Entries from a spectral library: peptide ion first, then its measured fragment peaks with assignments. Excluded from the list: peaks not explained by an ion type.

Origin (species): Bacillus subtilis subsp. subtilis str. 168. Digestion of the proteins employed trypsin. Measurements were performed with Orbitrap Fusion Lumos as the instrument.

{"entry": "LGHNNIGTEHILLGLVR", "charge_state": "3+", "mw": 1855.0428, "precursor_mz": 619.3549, "mass_to_charge": [175.1187,195.0877,290.1612,308.1716,422.2147,444.2927,460.8057,528.2548,536.2573,537.2599,557.3769,562.6531,575.8498,581.6602,593.8018,604.3614,613.3516,613.6828,649.3419,650.3439,670.4611,706.8849,717.9261,718.4271,774.9461,783.5449,920.6030,936.4534], "h": [12,5,7,24,9,44,21,5,7,51,46,94,5,37,46,26,27,34,8,32,100,15,10,14,37,48,13,18], "assignment": ["y_1","internal GH","b_3-H2O","b_3","b_4","y_4","y_8++","b_10-H2O++","b_5","b_10++","y_5","y_15+++","y_10++","y_16+++","b_11++","y_11++","precursor-H2O+++","precursor-NH3+++","b_6","b_12++","y_6","b_13++","y_13++","y_13++ isotope","y_14++","y_7","y_8","b_9"]}
Conf.: 99%